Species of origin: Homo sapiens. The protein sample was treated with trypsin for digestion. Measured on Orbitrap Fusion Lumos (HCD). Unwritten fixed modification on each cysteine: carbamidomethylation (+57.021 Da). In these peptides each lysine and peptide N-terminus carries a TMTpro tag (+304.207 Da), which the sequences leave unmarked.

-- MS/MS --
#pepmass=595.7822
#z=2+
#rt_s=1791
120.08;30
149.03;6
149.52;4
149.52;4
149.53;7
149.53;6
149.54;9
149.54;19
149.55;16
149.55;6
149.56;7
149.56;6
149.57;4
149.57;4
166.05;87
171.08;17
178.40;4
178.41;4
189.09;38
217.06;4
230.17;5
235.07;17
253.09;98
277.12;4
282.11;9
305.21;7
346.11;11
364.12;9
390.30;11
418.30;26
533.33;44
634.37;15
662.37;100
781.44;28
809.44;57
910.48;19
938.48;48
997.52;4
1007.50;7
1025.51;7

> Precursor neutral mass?
Subtract 1.00728 from the m/z and multiply the result by 2: 1189.550 Da.

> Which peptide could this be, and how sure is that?
IDEFESM(ox)
Certainty: 99%

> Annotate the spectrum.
{"662.37": "b3", "253.09": "y2", "166.05": "y1", "809.44": "b4", "938.48": "b5", "533.33": "b2", "189.09": "y2-CH4SO", "120.08": "imm. F", "781.44": "a4", "418.30": "b1", "910.48": "a5", "235.07": "y2-H2O", "634.37": "a3", "390.30": "a1", "364.12": "y3-H2O", "1025.51": "b6", "1007.50": "b6-H2O", "305.21": "intact tag", "997.52": "a6", "277.12": "internal EF"}

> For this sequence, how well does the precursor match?
The expected m/z is 595.7821, making the error +0.1 ppm.